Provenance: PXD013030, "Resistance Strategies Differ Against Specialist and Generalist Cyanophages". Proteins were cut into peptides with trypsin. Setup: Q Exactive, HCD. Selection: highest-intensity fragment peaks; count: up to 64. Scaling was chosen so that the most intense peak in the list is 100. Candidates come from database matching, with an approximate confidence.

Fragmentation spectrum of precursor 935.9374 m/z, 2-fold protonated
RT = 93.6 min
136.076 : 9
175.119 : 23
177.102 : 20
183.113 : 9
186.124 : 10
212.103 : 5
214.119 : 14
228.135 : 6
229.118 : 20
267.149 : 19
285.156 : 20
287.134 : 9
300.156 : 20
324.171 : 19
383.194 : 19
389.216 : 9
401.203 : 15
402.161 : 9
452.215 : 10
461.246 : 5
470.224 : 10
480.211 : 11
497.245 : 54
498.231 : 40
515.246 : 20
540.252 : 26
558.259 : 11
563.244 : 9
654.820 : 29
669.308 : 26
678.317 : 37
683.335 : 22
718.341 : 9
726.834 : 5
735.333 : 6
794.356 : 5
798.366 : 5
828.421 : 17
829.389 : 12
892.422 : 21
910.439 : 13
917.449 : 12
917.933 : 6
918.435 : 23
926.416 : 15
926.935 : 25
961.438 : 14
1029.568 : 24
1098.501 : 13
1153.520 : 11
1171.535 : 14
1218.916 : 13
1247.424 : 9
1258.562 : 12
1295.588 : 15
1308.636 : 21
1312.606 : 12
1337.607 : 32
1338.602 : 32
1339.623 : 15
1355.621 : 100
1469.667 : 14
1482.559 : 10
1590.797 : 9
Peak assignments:
y1	175.119
y5	461.246
y7	718.341
y9	961.438
y10	1098.501
y12	1308.636
y12^2	654.820
y15^2	829.389
b2	214.119
b3	285.156
b5	563.244
b8	910.439
b10	1153.520
b3-H2O	267.149
b8-H2O	892.422
a2	186.124
parent-H2O^2	926.935
internal-ATGG	287.134
Y immonium	136.076
Proposed sequence: (cam)-GVAYDPIHQDQEATGGR
Probability correct: 0.60
Observed mass: 1869.860 Da